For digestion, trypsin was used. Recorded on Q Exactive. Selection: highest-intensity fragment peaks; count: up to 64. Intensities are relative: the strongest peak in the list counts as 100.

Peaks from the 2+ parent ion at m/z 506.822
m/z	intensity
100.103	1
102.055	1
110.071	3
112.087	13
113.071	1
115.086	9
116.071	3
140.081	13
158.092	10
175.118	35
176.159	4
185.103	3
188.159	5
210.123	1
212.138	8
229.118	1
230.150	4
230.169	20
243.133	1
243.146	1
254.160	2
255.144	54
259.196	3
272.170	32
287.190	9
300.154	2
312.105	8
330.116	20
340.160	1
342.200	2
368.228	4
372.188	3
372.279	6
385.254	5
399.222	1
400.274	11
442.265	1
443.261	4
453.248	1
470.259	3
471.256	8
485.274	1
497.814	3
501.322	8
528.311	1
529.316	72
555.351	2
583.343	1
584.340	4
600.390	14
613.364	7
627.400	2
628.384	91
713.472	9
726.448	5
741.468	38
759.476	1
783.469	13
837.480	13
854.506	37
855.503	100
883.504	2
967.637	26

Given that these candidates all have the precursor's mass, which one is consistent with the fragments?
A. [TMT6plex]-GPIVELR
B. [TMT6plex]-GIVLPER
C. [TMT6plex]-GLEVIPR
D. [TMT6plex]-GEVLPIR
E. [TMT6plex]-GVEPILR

(C)
Tally of matched b and y ions: 3 for A, 5 for B, 10 for C, 5 for D and 3 for E.

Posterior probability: 98%
Ions assigned: 102.06 -> imm. E, 112.09 -> imm. R-17, 158.09 -> y1-17, 175.12 -> y1, 229.12 -> int(EV), 230.17 -> whole tag, 243.13 -> int(LE), 254.16 -> y2-18, 255.14 -> y2-17, 259.20 -> a1, 272.17 -> y2, 287.19 -> b1, 342.20 -> int(LEV), 368.23 -> y3-17, 372.28 -> a2, 385.25 -> y3, 400.27 -> b2, 497.81 -> p-18^2, 501.32 -> a3, 529.32 -> b3, 600.39 -> a4, 613.36 -> y5, 628.38 -> b4, 713.47 -> a5, 726.45 -> y6, 741.47 -> b5